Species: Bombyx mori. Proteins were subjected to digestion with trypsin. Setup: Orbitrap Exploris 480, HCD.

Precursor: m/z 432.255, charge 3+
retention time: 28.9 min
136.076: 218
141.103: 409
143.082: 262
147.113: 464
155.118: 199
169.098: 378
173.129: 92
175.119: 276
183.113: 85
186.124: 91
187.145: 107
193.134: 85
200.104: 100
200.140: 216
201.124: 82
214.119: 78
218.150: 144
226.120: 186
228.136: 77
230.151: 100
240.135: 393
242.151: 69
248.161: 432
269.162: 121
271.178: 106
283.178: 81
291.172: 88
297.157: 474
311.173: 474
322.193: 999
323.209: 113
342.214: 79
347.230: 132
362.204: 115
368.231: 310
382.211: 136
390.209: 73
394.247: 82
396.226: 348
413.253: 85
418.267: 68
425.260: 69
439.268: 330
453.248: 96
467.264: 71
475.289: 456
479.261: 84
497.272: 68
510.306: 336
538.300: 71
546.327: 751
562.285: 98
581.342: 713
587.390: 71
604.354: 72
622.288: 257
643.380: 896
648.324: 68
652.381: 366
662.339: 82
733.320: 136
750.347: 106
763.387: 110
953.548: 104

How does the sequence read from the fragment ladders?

Taking the precursor at m/z 432.255 with its charge of 3+, we get a neutral mass of 1293.743 Da.

y-ion series, C-terminus onward, starting at 19.018 (water plus a proton):
y1 147.113: +128.095 = K
y2 248.161: +101.048 = T
y3 347.230: +99.069 = V
y4 418.267: +71.037 = A
y5 475.289: +57.022 = G
y6 546.327: +71.038 = A
y7 643.380: +97.053 = P
y 953.548: +310.168 = unidentified residues
From the end of the y ladder to the whole peptide (MH+): 341.20 = unidentified residues

From a start of one proton (1.007), the b ions read from the N-terminal end:
b2 143.082: +142.075 = tentatively A + A
b3 214.119: +71.037 = A
b4 342.214: +128.095 = K
b5 439.268: +97.054 = P
b6 510.306: +71.038 = A
b7 581.342: +71.036 = A
b8 652.381: +71.039 = A

Sequence with mass gaps: (142.075 Da)AKPAAAPAGAVTK.

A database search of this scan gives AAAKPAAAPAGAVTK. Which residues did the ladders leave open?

Gap 142.075 -> AA (142.074)
Total: 1293.740 Da calculated, 1293.743 Da from the precursor.

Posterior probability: 99%
Peak assignments:
mz,ion
322.193,y7^2
643.380,y7
546.327,y6
581.342,b7
311.173,internal PAAA
297.157,internal APAG
147.113,y1
475.289,y5
248.161,y2
141.103,internal PA-CO
240.135,internal PAA
169.098,internal PA
652.381,b8
396.226,internal PAGAV
510.306,b6
439.268,b5
368.231,internal AAKP
143.082,b2
200.140,internal AK
226.120,internal PAG
347.230,y3
271.178,internal AAK
953.548,y11
200.104,internal AGA
230.151,y2-H2O
186.124,a3
291.172,b7^2
479.261,internal PAAAPA
201.124,y4-NH3^2
342.214,b4
214.119,b3
228.136,internal GAV
418.267,y4
497.272,internal PAGAVT